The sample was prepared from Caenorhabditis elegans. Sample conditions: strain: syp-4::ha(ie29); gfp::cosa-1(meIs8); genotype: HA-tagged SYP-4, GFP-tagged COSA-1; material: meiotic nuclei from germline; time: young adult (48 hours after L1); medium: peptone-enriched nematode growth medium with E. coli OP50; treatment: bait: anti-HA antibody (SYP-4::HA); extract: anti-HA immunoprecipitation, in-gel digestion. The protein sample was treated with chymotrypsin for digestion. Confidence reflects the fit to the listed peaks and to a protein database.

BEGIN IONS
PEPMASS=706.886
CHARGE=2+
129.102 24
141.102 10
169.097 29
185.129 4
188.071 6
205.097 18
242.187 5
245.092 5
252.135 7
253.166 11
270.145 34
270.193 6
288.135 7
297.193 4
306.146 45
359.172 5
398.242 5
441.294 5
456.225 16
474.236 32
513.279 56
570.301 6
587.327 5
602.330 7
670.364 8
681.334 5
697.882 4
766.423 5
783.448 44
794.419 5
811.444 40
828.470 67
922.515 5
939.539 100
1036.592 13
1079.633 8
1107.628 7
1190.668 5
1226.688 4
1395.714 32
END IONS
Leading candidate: IRGADGQLKPATW (secure, 99%)
PTMs: none
Elemental formula: C63H101N19O18
Monoisotopic mass: 1411.7572 Da
Cleavages seen: 8 of 12
Protein: NADH-ubiquinone oxidoreductase 75 kDa subunit, mitochondrial (nuo-5, Q9N4Y8)
Protein's organism: Caenorhabditis elegans
Measured neutral mass: 1411.757 Da
Peptide ends: one end was not made by the enzyme
Order not fixed by the main ion series: I1-R2, G3-D5, Q7-L8
Peak assignments: 141.102 [internal PA-CO], 169.097 [internal PA], 205.097 [y1], 242.187 [internal LK], 252.135 [internal PAT-H2O], 253.166 [b2-NH3], 270.145 [internal PAT], 270.193 [b2], 288.135 [y2-H2O], 297.193 [internal KPA], 306.146 [y2], 359.172 [y3-H2O], 398.242 [internal KPAT], 456.225 [y4-H2O], 474.236 [y4], 513.279 [b5], 570.301 [b6], 602.330 [y5], 681.334 [b7-NH3], 697.882 [parent-H2O²⁺], 783.448 [a8], 794.419 [b8-NH3], 811.444 [b8], 922.515 [b9-NH3], 939.539 [b9], 1036.592 [b10], 1079.633 [a11], 1107.628 [b11], 1190.668 [b12-H2O]